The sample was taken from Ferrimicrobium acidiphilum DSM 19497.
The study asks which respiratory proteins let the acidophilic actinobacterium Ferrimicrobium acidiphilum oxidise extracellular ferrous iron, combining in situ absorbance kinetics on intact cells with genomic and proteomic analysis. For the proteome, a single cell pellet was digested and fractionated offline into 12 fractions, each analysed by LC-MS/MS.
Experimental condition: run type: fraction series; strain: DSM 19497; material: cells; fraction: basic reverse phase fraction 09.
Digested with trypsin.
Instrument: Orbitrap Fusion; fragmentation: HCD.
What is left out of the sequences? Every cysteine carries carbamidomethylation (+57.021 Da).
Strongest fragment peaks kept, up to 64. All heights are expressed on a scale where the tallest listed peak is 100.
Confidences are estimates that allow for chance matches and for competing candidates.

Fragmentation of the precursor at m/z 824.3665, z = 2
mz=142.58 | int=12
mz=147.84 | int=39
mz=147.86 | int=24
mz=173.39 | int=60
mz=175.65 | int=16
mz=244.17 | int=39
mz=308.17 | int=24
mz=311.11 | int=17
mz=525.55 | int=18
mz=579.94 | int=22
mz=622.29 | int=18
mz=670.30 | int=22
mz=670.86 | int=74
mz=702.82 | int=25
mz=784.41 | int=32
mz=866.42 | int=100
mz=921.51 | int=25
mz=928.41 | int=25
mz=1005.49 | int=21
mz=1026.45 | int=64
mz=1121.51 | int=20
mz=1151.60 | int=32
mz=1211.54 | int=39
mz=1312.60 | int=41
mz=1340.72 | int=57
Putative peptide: SFTTGQCPVMSYNR, probable
Modifications: only the fixed ones
Monoisotopic mass: 1646.7181 Da
Precursor error: +0.2 ppm
Bond coverage: 5 of 13
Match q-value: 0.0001
Source protein: Glutathione-independent formaldehyde dehydrogenase (fdhA, A0A0D8FW21)
Protein's organism: Ferrimicrobium acidiphilum
Specificity: one end was not made by the enzyme
Order not shown by the fragments: S1-T3, G5-Q6, P8-V9, M10-R14
Fragment ions:
670.30  y5
866.42  y7 +PV
1026.45  y8 +C
1211.54  y10 +GQ
1312.60  y11 +T
622.29  b6